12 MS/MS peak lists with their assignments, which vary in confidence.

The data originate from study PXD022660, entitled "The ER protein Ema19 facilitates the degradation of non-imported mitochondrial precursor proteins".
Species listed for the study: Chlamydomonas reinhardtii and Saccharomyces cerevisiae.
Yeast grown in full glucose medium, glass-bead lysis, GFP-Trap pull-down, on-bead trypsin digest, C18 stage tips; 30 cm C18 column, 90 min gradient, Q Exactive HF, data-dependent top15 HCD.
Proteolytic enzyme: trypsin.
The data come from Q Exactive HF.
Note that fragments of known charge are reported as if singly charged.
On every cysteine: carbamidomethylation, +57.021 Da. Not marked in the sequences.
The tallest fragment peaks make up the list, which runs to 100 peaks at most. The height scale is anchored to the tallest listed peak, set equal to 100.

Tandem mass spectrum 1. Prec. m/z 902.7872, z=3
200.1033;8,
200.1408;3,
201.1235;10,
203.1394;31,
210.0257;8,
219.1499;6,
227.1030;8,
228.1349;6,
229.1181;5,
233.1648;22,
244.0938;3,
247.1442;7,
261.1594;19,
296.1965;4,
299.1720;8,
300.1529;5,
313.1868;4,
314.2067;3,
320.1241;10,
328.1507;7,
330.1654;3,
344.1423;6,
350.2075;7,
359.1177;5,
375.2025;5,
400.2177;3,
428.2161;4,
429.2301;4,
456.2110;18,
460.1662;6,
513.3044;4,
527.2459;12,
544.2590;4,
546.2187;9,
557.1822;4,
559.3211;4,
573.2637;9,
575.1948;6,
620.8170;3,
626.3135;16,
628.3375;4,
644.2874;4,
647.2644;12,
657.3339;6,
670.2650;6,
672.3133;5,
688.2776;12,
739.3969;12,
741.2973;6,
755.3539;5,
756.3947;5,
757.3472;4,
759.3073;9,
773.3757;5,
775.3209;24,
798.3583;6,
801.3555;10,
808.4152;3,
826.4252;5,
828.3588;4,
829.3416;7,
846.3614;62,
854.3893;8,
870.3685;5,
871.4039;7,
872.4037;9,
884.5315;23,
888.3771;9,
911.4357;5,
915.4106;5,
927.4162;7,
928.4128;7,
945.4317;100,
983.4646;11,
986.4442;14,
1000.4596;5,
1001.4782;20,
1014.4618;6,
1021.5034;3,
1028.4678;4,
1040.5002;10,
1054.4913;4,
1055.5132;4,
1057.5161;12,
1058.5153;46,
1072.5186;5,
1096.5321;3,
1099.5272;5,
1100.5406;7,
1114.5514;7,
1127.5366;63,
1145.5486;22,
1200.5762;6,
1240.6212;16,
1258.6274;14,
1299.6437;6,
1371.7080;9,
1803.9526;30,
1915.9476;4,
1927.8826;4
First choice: FGDPETQAVLSLLDDQTDLAQVFLA, probability 0.99
Mass error: -1.4 ppm
Matched intensity: 64%
Identified fragments: 200.1033 [internal QA] | 200.1408 [internal QV-28] | 201.1235 [internal LS] | 203.1394 [y2] | 219.1499 [internal VF-28] | 227.1030 [internal PE] | 228.1349 [internal QV] | 229.1181 [internal LD] | 233.1648 [internal FL-28] | 244.0938 [internal DQ] | 247.1442 [internal VF] | 261.1594 [internal FL] | 296.1965 [internal LSL-18] | 299.1720 [internal QAV] | 300.1529 [internal DLA] | 313.1868 [internal LAQ] | 314.2067 [internal LSL] | 320.1241 [b3] | 328.1507 [internal PET] | 330.1654 [internal TDL] | 344.1423 [internal LDD] | 350.2075 [y3] | 359.1177 [internal DDQ] | 375.2025 [internal QVF] | 400.2177 [internal TQAV] | 428.2161 [internal DLAQ] | 456.2110 [internal PETQ] | 460.1662 [internal DDQT] | 527.2459 [internal PETQA] | 546.2187 [b5] | 626.3135 [internal PETQAV] | 647.2644 [b6] | 775.3209 [b7] | 828.3588 [b8-18] | 829.3416 [b8-17] | 846.3614 [b8] | 927.4162 [b9-18] | 928.4128 [b9-17] | 945.4317 [b9] | 1040.5002 [b10-18] | 1058.5153 [b10] | 1127.5366 [b11-18] | 1145.5486 [b11] | 1240.6212 [b12-18] | 1258.6274 [b12] | 1371.7080 [b13] | 1927.8826 [b18-18]

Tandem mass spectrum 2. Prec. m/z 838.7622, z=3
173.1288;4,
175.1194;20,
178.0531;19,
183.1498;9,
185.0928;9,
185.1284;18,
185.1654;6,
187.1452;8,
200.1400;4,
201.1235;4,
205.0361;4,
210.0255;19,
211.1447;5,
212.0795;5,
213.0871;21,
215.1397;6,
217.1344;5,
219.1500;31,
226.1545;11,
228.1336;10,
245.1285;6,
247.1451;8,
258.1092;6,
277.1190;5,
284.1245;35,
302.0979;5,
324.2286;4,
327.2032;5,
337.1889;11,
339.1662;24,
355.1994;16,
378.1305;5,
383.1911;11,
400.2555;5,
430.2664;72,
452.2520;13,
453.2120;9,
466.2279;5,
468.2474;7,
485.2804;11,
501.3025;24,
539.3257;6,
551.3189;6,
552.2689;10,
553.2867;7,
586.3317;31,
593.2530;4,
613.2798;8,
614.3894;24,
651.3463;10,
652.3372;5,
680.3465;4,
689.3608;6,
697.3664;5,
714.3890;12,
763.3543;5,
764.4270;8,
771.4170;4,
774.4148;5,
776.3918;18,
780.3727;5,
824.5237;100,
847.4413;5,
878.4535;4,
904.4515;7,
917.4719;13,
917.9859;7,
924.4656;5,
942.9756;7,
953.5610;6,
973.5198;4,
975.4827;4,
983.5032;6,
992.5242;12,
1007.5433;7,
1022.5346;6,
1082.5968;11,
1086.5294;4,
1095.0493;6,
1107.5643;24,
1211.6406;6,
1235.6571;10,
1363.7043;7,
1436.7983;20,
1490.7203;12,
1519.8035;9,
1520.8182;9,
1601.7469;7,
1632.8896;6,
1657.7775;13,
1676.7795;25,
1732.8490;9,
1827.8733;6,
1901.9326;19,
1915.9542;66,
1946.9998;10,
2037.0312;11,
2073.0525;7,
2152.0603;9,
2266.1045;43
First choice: VFDDAMSNLGVQKDDILVVYDR at M+2, probability 0.75; or VFDDAMSN(deam)LGVQKDDILVVYDR at M+1, probability 0.15
The 1 Da shift has two readings: isotope or deamidation.
Identified fragments (first sequence): 175.1194 [y1] | 219.1500 [a2] | 247.1451 [b2] | 453.2120 [y3] | 552.2689 [y4] | 651.3463 [y5] | 764.4270 [y6] | 917.4719 [y16^2] | 992.5242 [y8] | 1107.5643 [y9] | 1235.6571 [y10] | 1363.7043 [y11] | 1519.8035 [y13] | 1520.8182 [y13 iso1] | 1632.8896 [y14] | 1946.9998 [y17-18] | 2266.1045 [y20]

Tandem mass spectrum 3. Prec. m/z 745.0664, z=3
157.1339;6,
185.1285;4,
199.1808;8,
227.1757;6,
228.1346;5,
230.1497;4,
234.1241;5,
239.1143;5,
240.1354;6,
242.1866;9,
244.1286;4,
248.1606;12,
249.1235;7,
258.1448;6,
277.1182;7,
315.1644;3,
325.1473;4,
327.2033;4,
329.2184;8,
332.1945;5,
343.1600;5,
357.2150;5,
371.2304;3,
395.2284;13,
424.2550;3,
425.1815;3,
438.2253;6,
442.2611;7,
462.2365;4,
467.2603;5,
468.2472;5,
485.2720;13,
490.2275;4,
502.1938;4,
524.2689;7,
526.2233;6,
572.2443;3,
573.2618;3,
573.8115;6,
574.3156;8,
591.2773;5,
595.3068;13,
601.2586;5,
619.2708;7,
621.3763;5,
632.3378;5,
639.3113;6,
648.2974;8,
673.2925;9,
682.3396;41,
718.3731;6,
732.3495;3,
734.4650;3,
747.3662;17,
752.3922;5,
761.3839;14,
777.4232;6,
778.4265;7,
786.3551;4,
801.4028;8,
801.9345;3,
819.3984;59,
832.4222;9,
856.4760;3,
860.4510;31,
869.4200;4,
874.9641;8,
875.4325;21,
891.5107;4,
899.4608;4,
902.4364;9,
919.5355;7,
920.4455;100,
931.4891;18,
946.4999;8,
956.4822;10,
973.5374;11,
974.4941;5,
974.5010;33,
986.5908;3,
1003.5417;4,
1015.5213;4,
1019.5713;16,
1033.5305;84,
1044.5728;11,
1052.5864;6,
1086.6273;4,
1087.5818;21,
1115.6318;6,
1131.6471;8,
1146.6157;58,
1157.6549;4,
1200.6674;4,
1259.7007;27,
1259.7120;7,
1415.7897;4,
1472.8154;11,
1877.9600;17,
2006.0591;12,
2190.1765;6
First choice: (carb)-ALKEFEGGVIIITHSAEFTK, probability 0.85
Mass error: -0.7 ppm
Matched intensity: 64%
Identified fragments: 199.1808 [internal II-28] | 227.1757 [internal II] | 228.1346 [b2] | 230.1497 [y2-18] | 239.1143 [internal TH] | 240.1354 [internal KE-18] | 242.1866 [internal LK] | 248.1606 [y2] | 249.1235 [internal FT] | 258.1448 [internal KE] | 277.1182 [internal EF] | 327.2033 [internal GGVI] | 343.1600 [internal EGGV] | 371.2304 [internal LKE] | 395.2284 [y3] | 425.1815 [internal HSAE] | 467.2603 [b4-18] | 468.2472 [b4-17] | 485.2720 [b4] | 524.2689 [y4] | 573.8115 [y10^2] | 574.3156 [y10^2 iso1] | 595.3068 [y5] | 632.3378 [b5] | 682.3396 [y6] | 761.3839 [b6] | 819.3984 [y7] | 874.9641 [y16^2] | 875.4325 [b8] | 902.4364 [y8-18] | 920.4455 [y8] | 946.4999 [a9] | 956.4822 [b9-18] | 974.4941 [b9] | 1003.5417 [y18^2] | 1015.5213 [y9-18] | 1033.5305 [y9] | 1087.5818 [b10] | 1146.6157 [y10] | 1200.6674 [b11] | 1259.7007 [y11] | 1415.7897 [y13] | 1472.8154 [y14] | 1877.9600 [y17] | 2006.0591 [y18]

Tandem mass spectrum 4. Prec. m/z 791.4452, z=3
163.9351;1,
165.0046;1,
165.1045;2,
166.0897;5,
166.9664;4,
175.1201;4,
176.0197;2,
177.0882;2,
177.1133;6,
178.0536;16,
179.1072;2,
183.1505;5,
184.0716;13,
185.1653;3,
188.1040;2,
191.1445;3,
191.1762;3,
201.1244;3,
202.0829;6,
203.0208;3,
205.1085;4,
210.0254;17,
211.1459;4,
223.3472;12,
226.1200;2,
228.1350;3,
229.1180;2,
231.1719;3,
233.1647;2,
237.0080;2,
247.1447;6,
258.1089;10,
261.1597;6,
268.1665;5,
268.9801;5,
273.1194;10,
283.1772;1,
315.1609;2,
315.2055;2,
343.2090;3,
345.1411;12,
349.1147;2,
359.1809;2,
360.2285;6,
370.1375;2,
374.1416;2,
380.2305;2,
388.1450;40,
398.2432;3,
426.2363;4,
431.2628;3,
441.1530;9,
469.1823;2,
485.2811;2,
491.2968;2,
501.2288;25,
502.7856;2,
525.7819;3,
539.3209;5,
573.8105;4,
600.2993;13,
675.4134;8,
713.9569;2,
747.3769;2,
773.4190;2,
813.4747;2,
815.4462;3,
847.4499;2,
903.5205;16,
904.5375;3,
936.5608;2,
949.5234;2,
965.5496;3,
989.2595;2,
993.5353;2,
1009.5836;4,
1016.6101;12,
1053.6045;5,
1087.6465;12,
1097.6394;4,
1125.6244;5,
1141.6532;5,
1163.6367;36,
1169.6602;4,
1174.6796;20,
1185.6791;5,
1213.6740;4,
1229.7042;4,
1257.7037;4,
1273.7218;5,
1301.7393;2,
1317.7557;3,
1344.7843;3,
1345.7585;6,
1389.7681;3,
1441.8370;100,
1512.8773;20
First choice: (carb)-SAADIVFLAPGLSAIIDALKTSR, probability 0.90
Mass error: +1.1 ppm
Matched intensity: 57%
Identified fragments: 175.1201 [y1] | 184.0716 [b2-18] | 201.1244 [internal LS] | 202.0829 [b2] | 226.1200 [internal APG] | 229.1180 [internal DI] | 233.1647 [internal FL-28] | 247.1447 [internal VF] | 258.1089 [internal AAD] | 261.1597 [internal FL] | 268.1665 [internal PGL] | 273.1194 [b3] | 360.2285 [internal IVF] | 370.1375 [b4-18] | 388.1450 [b4] | 426.2363 [internal PGLSA] | 431.2628 [internal VFLA] | 491.2968 [y4] | 501.2288 [b5] | 539.3209 [internal PGLSAI] | 600.2993 [b6] | 675.4134 [y6] | 747.3769 [b7] | 773.4190 [y7-17] | 813.4747 [y16^2] | 903.5205 [y8] | 936.5608 [y18^2] | 1016.6101 [y9] | 1087.6465 [y10] | 1174.6796 [y11] | 1344.7843 [y13] | 1441.8370 [y14] | 1512.8773 [y15]

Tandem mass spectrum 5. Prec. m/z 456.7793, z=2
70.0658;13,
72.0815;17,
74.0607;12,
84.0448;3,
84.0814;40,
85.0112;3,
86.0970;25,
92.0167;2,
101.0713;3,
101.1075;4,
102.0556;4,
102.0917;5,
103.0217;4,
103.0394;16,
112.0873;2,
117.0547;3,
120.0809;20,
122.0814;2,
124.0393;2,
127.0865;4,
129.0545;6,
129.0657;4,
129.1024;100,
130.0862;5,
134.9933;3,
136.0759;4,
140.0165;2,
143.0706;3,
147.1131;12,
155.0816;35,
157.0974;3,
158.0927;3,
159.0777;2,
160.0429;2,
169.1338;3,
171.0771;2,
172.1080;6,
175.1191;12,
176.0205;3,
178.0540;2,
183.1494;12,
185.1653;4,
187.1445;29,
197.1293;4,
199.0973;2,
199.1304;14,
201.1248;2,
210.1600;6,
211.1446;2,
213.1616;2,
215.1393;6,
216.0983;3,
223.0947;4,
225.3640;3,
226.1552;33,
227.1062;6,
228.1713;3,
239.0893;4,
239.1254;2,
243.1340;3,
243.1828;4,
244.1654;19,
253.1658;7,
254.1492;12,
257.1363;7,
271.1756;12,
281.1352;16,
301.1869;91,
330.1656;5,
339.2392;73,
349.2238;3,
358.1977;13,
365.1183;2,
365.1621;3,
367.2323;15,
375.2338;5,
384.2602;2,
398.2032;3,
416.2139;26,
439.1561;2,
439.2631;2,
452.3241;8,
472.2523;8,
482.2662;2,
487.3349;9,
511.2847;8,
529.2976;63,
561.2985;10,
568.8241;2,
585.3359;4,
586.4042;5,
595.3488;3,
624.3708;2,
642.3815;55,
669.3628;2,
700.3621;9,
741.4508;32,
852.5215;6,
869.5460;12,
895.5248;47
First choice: K(carb)VLIDGPK, probability 0.55; or (carb)-KVLIDGPK, probability 0.35
The peaks do not settle the modification site.
Identified fragments (first sequence): 70.0658 [Imm-P] | 72.0815 [Imm-V] | 84.0814 [Imm-K-17] | 86.0970 [Imm-L/I] | 101.1075 [Imm-K] | 129.1024 [y1-18] | 130.0862 [y1-17] | 147.1131 [y1] | 226.1552 [y2-18] | 243.1828 [a2] | 244.1654 [y2] | 253.1658 [b2-18] | 254.1492 [b2-17] | 271.1756 [b2] | 301.1869 [y3] | 367.2323 [b3-17] | 384.2602 [b3] | 398.2032 [y4-18] | 416.2139 [y4] | 511.2847 [y5-18] | 529.2976 [y5] | 595.3488 [b5-17] | 624.3708 [y6-18] | 642.3815 [y6] | 741.4508 [y7]

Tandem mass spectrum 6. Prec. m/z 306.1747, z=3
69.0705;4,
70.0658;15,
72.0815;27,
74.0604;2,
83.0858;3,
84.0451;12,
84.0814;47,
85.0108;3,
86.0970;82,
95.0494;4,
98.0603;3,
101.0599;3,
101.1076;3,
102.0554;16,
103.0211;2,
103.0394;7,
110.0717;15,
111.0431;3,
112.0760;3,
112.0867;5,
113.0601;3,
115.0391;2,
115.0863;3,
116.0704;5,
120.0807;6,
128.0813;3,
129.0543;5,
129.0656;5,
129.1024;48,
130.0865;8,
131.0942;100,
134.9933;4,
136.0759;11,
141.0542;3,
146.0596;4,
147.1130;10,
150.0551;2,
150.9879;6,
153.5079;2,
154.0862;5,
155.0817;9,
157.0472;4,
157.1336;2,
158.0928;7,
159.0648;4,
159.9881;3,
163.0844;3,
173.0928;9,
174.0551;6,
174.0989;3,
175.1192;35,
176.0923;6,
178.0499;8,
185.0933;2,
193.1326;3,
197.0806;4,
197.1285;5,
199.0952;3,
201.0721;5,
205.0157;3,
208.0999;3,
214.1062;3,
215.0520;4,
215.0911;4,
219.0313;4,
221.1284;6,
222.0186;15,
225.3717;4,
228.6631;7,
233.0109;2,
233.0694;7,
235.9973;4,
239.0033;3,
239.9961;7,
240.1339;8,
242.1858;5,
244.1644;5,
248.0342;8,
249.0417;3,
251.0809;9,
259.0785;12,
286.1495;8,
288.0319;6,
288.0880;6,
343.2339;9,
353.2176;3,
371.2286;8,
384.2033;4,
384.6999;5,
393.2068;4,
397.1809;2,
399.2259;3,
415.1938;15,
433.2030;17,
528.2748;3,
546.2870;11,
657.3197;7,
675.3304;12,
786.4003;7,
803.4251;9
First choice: LKEIEER, probability 0.85
Mass error: -0.3 ppm
Matched intensity: 37%
Identified fragments: 84.0451 [Imm-E-18] | 84.0814 [Imm-K-17] | 86.0970 [Imm-L/I] | 101.1076 [Imm-K] | 102.0554 [Imm-E] | 112.0867 [Imm-R-17] | 158.0928 [y1-17] | 175.1192 [y1] | 208.0999 [y3-18^2] | 242.1858 [b2] | 286.1495 [y2-18] | 343.2339 [a3] | 353.2176 [b3-18] | 371.2286 [b3] | 393.2068 [y6-18^2] | 415.1938 [y3-18] | 433.2030 [y3] | 528.2748 [y4-18] | 546.2870 [y4] | 657.3197 [y5-18] | 675.3304 [y5] | 786.4003 [y6-17] | 803.4251 [y6]

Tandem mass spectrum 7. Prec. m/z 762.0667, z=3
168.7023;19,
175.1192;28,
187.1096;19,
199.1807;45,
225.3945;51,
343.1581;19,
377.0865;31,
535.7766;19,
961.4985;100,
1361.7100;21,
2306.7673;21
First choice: NVEAHLKELNSITKTQDWR at M+2, probability 0.55; or GGDEAAIAASNQDLKTINILNR, probability 0.10
Different peptides fit this precursor.
Identified fragments (first sequence): 175.1192 [y1] | 343.1581 [b3] | 961.4985 [b17^2] | 1361.7100 [y11]

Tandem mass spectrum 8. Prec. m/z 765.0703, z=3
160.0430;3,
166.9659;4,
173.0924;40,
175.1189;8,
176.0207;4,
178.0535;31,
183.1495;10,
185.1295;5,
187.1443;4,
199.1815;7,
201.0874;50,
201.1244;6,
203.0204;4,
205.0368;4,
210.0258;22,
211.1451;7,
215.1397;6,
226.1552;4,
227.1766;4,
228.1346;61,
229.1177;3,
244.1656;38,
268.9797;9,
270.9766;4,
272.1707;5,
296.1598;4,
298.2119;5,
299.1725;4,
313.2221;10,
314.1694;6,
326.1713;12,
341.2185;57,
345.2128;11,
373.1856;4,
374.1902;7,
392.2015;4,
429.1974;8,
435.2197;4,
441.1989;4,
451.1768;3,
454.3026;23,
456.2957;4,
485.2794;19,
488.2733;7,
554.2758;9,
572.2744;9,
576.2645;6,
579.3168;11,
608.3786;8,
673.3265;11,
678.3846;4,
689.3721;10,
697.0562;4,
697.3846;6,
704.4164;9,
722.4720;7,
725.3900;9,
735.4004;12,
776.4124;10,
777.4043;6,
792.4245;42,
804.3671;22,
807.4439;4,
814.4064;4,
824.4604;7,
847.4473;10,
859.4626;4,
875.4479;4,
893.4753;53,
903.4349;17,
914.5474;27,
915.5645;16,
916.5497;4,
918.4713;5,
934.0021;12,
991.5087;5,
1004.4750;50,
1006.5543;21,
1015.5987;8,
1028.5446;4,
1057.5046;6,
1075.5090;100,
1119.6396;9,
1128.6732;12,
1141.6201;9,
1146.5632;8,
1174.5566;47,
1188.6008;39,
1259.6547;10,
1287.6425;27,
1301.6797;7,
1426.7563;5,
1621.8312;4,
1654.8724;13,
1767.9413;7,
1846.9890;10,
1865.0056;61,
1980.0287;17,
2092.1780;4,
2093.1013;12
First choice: AELDPLDIDAVLLTGGVSFTPK + a sodium ion in place of a proton (+21.982 Da) (site open), probability 0.90
Identified fragments: 173.0924 [a2] | 183.1495 [internal PL-28] | 187.1443 [internal LT-28] | 199.1815 [internal LL-28] | 201.0874 [b2] | 201.1244 [internal LD-28] | 211.1451 [internal PL] | 215.1397 [internal LT] | 226.1552 [y2-18] | 227.1766 [internal LL] | 229.1177 [internal LD] | 244.1656 [y2] | 296.1598 [b3-18] | 314.1694 [b3] | 326.1713 [internal LDP] | 345.2128 [y3] | 429.1974 [b4] | 441.1989 [internal DPLD] | 576.2645 [internal PLDID(na)] | 579.3168 [y5] | 678.3846 [y6] | 735.4004 [y7] | 792.4245 [y8] | 875.4479 [y9-18] | 893.4753 [y9] | 1006.5543 [y10] | 1119.6396 [y11] | 1146.5632 [a11] | 1174.5566 [b11] | 1259.6547 [a12] | 1287.6425 [b12] | 1426.7563 [y14] | 1654.8724 [y16] | 1767.9413 [y17] | 1846.9890 [y18-18] | 1865.0056 [y18] | 1980.0287 [y19] | 2093.1013 [y20]

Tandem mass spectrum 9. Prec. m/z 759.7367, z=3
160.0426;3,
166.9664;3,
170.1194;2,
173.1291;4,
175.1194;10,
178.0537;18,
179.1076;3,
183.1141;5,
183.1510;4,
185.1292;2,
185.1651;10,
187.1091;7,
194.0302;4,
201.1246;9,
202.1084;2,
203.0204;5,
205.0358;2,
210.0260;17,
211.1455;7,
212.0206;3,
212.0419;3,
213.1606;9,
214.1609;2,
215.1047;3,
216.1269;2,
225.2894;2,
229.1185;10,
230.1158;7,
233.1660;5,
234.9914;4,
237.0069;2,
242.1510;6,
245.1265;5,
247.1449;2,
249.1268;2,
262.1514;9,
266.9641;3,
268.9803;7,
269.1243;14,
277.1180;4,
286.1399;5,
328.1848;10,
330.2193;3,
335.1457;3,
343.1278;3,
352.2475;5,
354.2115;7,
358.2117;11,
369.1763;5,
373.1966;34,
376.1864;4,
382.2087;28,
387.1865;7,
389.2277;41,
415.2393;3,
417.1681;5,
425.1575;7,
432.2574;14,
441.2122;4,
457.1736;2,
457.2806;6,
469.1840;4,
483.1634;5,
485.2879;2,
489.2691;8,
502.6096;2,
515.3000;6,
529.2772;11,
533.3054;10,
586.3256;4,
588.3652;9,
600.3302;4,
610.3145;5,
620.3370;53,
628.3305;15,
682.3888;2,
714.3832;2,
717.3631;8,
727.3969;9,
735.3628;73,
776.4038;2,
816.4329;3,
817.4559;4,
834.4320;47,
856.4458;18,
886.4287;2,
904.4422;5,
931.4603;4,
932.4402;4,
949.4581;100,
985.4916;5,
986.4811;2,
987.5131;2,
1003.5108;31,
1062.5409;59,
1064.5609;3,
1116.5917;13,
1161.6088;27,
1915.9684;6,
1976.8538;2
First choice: ADVTQLVEFIVLDVDSTGISR, probability 0.99
Mass error: -0.8 ppm
Matched intensity: 64%
Identified fragments: 173.1291 [internal VT-28] | 175.1194 [y1] | 183.1141 [internal VT-18] | 185.1651 [internal LV-28] | 187.1091 [internal DV-28] | 201.1246 [internal VT] | 213.1606 [internal LV] | 215.1047 [internal DV] | 229.1185 [internal VE] | 230.1158 [internal TQ] | 242.1510 [internal QL] | 245.1265 [y2-17] | 262.1514 [y2] | 277.1180 [internal EF] | 286.1399 [b3] | 328.1848 [internal VLD] | 358.2117 [y3-17] | 369.1763 [b4-18] | 376.1864 [internal VEF] | 387.1865 [b4] | 432.2574 [y4] | 489.2691 [internal LVEF] | 515.3000 [y5-18] | 533.3054 [y5] | 610.3145 [b6-18] | 620.3370 [y6] | 628.3305 [b6] | 727.3969 [b7] | 735.3628 [y7] | 834.4320 [y8] | 856.4458 [b8] | 932.4402 [y9-17] | 949.4581 [y9] | 985.4916 [b9-18] | 986.4811 [b9-17] | 1003.5108 [b9] | 1062.5409 [y10] | 1116.5917 [b10] | 1161.6088 [y11]

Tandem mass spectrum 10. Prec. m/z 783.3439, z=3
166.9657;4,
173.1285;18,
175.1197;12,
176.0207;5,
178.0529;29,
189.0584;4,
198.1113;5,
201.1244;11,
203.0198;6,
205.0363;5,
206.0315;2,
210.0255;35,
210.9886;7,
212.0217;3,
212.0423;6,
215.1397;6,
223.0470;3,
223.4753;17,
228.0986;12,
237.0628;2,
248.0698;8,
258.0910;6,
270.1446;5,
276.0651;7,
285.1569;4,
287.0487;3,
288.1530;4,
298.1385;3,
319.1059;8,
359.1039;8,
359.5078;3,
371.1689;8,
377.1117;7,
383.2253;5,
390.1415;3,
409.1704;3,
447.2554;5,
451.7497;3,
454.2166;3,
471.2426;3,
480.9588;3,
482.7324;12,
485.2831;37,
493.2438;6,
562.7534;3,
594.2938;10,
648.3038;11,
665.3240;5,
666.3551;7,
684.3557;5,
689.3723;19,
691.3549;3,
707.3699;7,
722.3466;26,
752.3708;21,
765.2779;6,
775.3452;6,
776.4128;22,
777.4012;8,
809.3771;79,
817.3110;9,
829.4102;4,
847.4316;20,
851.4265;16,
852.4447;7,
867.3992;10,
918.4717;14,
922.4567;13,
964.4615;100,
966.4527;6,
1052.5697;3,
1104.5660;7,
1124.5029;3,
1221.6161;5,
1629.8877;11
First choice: VGQNATLYCDTCPCLTCSVK at M+1, probability 0.90
Matched intensity: 29%
Identified fragments: 285.1569 [b3] | 359.1039 [internal CDT-18] | 371.1689 [internal GQNA] | 377.1117 [internal CDT] | 482.7324 [y8^2] | 493.2438 [y4] | 562.7534 [y9^2] | 594.2938 [y5] | 666.3551 [b7-18] | 684.3557 [b7] | 689.3723 [y6-18] | 707.3699 [y6] | 829.4102 [b8-18] | 847.4316 [b8] | 867.3992 [y7] | 964.4615 [y8] | 1124.5029 [y9]

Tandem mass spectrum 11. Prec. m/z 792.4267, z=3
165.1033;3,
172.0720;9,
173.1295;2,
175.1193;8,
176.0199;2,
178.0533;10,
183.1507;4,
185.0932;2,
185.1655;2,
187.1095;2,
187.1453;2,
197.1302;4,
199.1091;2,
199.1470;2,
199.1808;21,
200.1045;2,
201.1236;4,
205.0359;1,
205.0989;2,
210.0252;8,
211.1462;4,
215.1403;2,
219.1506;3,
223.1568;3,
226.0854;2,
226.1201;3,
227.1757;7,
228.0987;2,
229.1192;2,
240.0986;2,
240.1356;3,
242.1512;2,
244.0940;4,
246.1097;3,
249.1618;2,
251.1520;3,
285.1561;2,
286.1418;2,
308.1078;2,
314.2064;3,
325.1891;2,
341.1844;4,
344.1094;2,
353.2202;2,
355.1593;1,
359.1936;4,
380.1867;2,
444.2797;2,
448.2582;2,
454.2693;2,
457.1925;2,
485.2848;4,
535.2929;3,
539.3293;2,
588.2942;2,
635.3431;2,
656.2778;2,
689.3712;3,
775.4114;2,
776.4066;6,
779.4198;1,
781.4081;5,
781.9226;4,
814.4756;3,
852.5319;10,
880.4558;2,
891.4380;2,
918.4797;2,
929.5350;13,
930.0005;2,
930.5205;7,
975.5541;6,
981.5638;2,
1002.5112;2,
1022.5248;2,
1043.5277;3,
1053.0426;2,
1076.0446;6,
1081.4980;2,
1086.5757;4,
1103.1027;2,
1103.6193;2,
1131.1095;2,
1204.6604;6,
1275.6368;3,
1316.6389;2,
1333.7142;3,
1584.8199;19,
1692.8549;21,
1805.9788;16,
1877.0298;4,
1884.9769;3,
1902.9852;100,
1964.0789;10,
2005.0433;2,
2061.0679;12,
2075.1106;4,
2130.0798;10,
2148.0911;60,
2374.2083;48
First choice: LLSGTPIMSTMTPNRVTLTGQR at M+1, probability 0.85
Matched intensity: 48%
Identified fragments: 173.1295 [internal LS-28] | 175.1193 [y1] | 183.1507 [internal PI-28] | 187.1453 [internal TL-28] | 197.1302 [internal TL-18] | 199.1091 [internal TP] | 199.1808 [a2] | 201.1236 [internal LS] | 211.1462 [internal PI] | 215.1403 [internal TL] | 227.1757 [b2] | 228.0987 [internal SGT-18] | 246.1097 [internal SGT] | 314.2064 [b3] | 353.2202 [b4-18] | 359.1936 [internal LSGT] | 454.2693 [b5-18] | 781.4081 [y14^2] | 1002.5112 [y18^2] | 1022.5248 [y19-17^2] | 1131.1095 [y21^2] | 1692.8549 [y15] | 1884.9769 [y17-18] | 1902.9852 [y17] | 2061.0679 [y19] | 2130.0798 [y20-18] | 2148.0911 [y20]

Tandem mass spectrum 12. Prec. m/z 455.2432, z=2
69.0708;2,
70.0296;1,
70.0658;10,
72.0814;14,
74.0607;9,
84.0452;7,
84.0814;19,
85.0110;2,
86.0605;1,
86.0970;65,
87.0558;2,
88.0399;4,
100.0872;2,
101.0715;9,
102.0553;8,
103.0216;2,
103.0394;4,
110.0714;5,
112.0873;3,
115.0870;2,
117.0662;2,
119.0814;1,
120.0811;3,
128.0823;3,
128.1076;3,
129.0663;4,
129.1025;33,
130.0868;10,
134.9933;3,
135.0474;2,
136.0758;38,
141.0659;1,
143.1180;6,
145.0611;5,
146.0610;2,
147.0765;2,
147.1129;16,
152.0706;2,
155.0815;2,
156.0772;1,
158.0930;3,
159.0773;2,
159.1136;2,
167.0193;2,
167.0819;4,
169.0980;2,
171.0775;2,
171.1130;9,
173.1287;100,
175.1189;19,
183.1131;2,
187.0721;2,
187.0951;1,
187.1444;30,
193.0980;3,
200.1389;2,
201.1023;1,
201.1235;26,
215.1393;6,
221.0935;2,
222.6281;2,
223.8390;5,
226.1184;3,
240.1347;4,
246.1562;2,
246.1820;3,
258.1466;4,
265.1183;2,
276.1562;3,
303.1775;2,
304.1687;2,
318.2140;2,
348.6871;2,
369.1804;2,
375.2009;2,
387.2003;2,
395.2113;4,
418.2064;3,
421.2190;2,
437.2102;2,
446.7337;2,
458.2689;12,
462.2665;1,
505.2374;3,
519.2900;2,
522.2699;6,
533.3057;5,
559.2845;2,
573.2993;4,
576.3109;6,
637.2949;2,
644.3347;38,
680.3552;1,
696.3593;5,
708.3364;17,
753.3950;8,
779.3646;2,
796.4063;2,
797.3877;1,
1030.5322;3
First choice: IGYGSNK(carb)K, probability 0.70; or (carb)-IGYGSNKK, probability 0.05
The peaks do not settle the modification site.
Identified fragments (first sequence): 84.0814 [Imm-K-17] | 86.0970 [Imm-L/I] | 87.0558 [Imm-N] | 129.1025 [y1-18] | 130.0868 [y1-17] | 136.0758 [Imm-Y] | 143.1180 [a2] | 147.1129 [y1] | 171.1130 [b2] | 318.2140 [y2] | 446.7337 [p-17^2] | 519.2900 [y4] | 559.2845 [y5-17] | 576.3109 [y5] | 779.3646 [y7-17]